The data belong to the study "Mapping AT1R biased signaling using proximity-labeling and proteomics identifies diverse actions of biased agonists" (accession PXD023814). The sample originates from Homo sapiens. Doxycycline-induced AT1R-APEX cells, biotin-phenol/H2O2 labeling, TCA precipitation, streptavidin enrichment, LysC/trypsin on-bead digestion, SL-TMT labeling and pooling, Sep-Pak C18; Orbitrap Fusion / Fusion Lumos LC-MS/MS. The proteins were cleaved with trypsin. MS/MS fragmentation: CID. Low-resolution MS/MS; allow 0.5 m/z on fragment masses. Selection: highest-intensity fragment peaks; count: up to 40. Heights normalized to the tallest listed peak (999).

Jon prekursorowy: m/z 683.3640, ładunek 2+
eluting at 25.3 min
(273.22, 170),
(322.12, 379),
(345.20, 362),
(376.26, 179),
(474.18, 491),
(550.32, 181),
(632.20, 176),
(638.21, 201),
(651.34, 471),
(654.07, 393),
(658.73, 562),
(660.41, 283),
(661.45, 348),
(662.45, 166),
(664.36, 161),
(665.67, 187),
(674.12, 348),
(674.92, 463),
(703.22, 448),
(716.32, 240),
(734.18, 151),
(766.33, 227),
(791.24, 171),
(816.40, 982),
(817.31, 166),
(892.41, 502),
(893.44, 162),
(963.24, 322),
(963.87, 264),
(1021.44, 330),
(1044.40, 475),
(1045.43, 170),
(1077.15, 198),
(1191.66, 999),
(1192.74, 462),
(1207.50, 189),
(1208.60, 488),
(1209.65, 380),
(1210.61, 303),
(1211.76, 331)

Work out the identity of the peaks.
| m/z | ion |
|---|---|
| 345.20 | b1 |
| 474.18 | b2 |
| 550.32 | y4 |
| 632.20 | b4 |
| 674.12 | p-H2O++ |
| 703.22 | b5 |
| 716.32 | y6-H2O |
| 734.18 | y6 |
| 791.24 | y7 |
| 816.40 | b6 |
| 817.31 | b6 iso1 |
| 892.41 | y8 |
| 893.44 | y8 iso1 |
| 1021.44 | y9 |
| 1191.66 | b9 |
| 1192.74 | b9 iso1 |

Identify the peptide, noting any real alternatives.
[TMT6plex]-DETGAIFIDR (confidence 99%)

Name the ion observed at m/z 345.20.
What appears at m/z 345.20 is b1, namely the first residue (D), charge 1+.

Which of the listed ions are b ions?
b1, b2, b4, b5, b6 and b9.

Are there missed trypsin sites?
There are none.